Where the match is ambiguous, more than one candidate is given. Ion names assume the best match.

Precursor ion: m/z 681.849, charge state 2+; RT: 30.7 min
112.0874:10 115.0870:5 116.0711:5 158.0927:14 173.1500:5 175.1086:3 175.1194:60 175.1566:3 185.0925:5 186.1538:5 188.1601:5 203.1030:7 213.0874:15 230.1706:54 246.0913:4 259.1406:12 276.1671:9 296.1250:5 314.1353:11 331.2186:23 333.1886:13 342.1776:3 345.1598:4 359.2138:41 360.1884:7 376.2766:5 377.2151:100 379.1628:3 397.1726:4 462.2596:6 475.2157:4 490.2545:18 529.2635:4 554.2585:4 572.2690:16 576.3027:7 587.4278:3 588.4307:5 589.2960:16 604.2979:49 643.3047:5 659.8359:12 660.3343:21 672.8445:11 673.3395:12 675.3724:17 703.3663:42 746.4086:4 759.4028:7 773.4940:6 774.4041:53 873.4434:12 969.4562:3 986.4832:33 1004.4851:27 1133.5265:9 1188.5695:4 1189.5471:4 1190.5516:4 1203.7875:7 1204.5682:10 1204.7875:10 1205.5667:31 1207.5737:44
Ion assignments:
175.1194,y1
276.1671,y2
377.2151,y3
589.2960,y5
660.3343,y6
759.4028,y7
873.4434,y8
1004.4851,y9
359.2138,b1
490.2545,b2
604.2979,b3
703.3663,b4
774.4041,b5
986.4832,b7
1188.5695,b9
158.0927,y1-NH3
259.1406,y2-NH3
360.1884,y3-NH3
475.2157,y4-NH3
572.2690,y5-NH3
643.3047,y6-NH3
969.4562,b7-NH3
331.2186,a1
462.2596,a2
576.3027,a3
675.3724,a4
746.4086,a5
672.8445,parent-H2O²⁺
673.3395,parent-NH3²⁺
175.1086,TT-CO internal
185.0925,PD-CO internal
203.1030,TT internal
213.0874,PD internal
246.0913,MN internal
296.1250,PDT-H2O internal
314.1353,PDT internal
345.1598,MNV internal
112.0874,immonium R-NH3
230.1706,whole tag
Candidates, best first: {"[TMT6plex]-EMNVAPDTTR": "99%"}
Elemental formula: C53[13C]4H96N15[15N]O20S
Calculated mass: 1361.6812 Da
Share of listed intensity explained: 78%
Bonds covered: 8 of 9
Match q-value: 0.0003
Protein's organism: Oreochromis niloticus
Residues the ladder does not order: P6-D7

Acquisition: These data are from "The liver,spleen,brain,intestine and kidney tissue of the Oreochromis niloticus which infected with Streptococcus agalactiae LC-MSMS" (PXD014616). This sample is of Oreochromis niloticus niloticus origin. Experimental condition: fraction: 5. Cleaved with trypsin. The instrument was Q Exactive, and the fragmentation method was HCD.